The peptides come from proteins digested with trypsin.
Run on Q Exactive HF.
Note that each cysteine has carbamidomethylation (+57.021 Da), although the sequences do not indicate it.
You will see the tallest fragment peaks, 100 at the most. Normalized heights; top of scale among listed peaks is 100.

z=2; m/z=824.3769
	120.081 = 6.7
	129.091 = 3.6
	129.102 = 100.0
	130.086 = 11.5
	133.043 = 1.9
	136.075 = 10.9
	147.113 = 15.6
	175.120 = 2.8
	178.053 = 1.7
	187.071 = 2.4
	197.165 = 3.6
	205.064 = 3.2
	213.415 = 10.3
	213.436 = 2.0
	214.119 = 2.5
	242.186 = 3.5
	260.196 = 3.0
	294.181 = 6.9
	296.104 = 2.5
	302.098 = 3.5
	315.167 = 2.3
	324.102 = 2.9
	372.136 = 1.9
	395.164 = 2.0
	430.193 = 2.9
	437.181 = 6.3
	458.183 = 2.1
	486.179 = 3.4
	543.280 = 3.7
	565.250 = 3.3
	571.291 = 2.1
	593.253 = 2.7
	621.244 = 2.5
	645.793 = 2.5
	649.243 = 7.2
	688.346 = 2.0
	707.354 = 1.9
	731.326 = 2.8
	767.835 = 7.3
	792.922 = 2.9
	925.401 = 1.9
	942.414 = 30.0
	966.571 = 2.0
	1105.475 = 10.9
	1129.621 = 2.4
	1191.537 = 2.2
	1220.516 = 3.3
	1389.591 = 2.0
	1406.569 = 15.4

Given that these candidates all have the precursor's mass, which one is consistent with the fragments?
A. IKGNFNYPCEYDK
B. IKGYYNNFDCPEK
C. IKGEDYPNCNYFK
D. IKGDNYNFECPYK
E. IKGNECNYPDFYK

Best fit: C
In terms of matched b and y ions, the counts are 4 for A, 4 for B, 11 for C, 4 for D and 4 for E.

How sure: 0.99
Fragment annotation: 147.113 is y1 +K, 294.181 is y2 +F, 571.291 is y4 +NY, 731.326 is y5 +C, 942.414 is y7 +PN, 1105.475 is y8 +Y, 1220.516 is y9 +D, 1406.569 is y11 +GE, 767.835 is y12^2+ +K, 242.186 is b2 +IK, 543.280 is b5 +GED, 129.102 is y1-18, 130.086 is y1-17, 302.098 is int GED, 315.167 is int KGE, 372.136 is int PNC, 430.193 is int KGED, 486.179 is int PNCN, 649.243 is int PNCNY, 120.081 is immonium F, 133.043 is immonium C(cam), 136.075 is immonium Y